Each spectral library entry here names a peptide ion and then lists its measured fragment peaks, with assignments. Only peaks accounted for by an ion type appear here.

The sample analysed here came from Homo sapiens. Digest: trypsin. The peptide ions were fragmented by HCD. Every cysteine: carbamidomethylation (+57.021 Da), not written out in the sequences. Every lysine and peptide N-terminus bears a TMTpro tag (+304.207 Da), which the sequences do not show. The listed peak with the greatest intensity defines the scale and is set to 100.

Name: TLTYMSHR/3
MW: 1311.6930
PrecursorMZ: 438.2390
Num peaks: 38
110.071 24 immonium H
112.087 3 immonium R-17
136.075 100 immonium Y
156.592 3 y2^2
158.092 7 y1-17
175.119 42 y1
197.103 3 internal-SH-28
200.108 4 y3^2
225.098 12 internal-SH
237.123 12 internal-TY-28
265.118 2 internal-TY
265.629 3 y4^2
295.151 8 y2-17
305.215 9 tag ion
312.178 10 y2
338.127 2 internal-MSH-18
356.139 2 internal-MSH
378.268 8 a1
381.199 2 y3-18
382.183 9 y3-17
399.210 46 y3
406.263 66 b1
491.352 9 a2
501.336 8 b2-18
512.239 4 y4-18
513.222 6 y4-17
519.347 43 b2
530.249 58 y4
592.399 6 a3
602.383 22 b3-18
620.394 31 b3
676.288 4 y5-17
693.312 35 y5
755.461 3 a4
765.447 3 b4-18
776.350 2 y6-18
783.457 4 b4
794.359 13 y6
Assignment confidence: 0.99

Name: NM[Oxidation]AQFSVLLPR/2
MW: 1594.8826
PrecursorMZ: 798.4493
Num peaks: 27
120.081 4 immonium F
175.119 7 y1
255.145 12 y2-17
272.172 13 y2
305.216 7 tag ion
385.256 4 y3
391.264 16 a1
419.259 9 b1
498.339 4 y4
502.297 3 b2-64
597.408 4 y5
637.332 3 b3
684.438 5 y6
701.392 6 b4-64
765.390 5 b4
766.450 100 precursor-64^2
831.507 6 y7
848.457 3 b5-64
935.492 5 b6-64
959.571 6 y8
1030.603 12 y9
1034.559 5 b7-64
1098.567 3 b7
1113.639 9 y10-64
1147.646 5 b8-64
1211.648 3 b8
1260.732 3 b9-64
Assignment confidence: 0.99